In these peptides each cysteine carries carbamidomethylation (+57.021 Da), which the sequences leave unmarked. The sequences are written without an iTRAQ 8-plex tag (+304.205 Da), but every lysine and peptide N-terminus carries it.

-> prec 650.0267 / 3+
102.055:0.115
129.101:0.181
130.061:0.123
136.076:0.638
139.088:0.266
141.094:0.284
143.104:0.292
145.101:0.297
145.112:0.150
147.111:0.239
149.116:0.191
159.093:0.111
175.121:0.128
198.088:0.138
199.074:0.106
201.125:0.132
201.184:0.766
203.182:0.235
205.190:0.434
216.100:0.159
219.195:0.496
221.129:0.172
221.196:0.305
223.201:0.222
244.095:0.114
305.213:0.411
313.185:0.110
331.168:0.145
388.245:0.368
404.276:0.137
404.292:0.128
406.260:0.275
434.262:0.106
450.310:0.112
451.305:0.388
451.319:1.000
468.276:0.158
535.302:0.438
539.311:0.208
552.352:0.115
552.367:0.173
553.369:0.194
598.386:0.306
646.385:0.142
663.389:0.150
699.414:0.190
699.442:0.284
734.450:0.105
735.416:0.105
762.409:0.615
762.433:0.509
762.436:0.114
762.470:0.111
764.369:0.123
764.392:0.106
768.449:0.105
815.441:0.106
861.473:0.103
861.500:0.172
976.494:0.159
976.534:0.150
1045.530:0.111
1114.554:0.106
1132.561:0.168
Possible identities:
- TENLVDSSVTFK 99%
Mass error: -9.8 ppm; Explained intensity: 25%; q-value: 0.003; Neutral mass: 1947.058 Da; Order not shown by the fragments: N3-L4, S7-V9
What each peak is:
| m/z | ion |
|---|---|
| 451.319 | y1 |
| 598.386 | y2 |
| 699.442 | y3 |
| 406.260 | b1 |
| 535.302 | b2 |
| 762.433 | b4 |
| 861.500 | b5 |
| 976.534 | b6 |
| 434.262 | y5-H2O++ |
| 102.055 | imm(E) |
| 305.213 | cleaved tag |

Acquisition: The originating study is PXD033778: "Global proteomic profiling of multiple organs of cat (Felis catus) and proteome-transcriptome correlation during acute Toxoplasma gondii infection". Organism(s): Felis catus. The sample: time: 7 days post-infection. For digestion, trypsin was used. Which instrument? TripleTOF 5600.